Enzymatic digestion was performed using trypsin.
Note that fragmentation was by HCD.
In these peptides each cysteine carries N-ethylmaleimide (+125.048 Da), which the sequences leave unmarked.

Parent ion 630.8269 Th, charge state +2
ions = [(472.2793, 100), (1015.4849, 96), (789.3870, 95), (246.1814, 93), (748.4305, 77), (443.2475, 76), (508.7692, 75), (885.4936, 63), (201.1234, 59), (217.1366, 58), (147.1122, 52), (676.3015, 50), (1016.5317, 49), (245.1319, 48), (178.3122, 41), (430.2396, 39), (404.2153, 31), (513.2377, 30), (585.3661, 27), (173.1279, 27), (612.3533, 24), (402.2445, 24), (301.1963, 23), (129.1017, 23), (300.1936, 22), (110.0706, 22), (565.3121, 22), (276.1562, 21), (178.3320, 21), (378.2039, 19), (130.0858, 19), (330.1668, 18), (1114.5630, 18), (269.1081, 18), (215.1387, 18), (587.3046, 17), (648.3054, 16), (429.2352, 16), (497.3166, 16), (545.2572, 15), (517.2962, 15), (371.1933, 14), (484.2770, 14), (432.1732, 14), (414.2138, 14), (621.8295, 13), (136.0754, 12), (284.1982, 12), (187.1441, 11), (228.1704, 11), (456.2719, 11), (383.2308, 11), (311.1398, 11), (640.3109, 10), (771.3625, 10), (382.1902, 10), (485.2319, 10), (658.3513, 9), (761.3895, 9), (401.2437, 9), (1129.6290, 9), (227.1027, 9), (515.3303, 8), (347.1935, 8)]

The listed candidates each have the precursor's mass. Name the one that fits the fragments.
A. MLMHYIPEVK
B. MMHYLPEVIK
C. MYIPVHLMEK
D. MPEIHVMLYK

A; MLMHYIPEVK. Per candidate, the matched b and y ions number 17 for A, 6 for B, 6 for C and 4 for D.

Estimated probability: 99%
Peak identities:
y1+ +K: 147.1122
y2+ +V: 246.1814
y4+ +PE: 472.2793
y5+ +I: 585.3661
y6+ +Y: 748.4305
y7+ +H: 885.4936
y7++: 443.2475
y8+ +M: 1016.5317
y8++: 508.7692
y9+ +L: 1129.6290
y9++: 565.3121
b2+ +ML: 245.1319
b4+ +MH: 513.2377
b5+ +Y: 676.3015
b6+ +I: 789.3870
b8+ +PE: 1015.4849
b9+ +V: 1114.5630
y1-H2O+: 129.1017
y1-NH3+: 130.0858
y2-H2O+: 228.1704
b6-H2O+: 771.3625
a2+: 217.1366
a5+: 648.3054
a6+: 761.3895
p-H2O++: 621.8295
int(PE): 227.1027
int(MH): 269.1081
int(HYI): 414.2138
int(MHY): 432.1732
int(LMHY): 545.2572
immonium H: 110.0706
immonium Y: 136.0754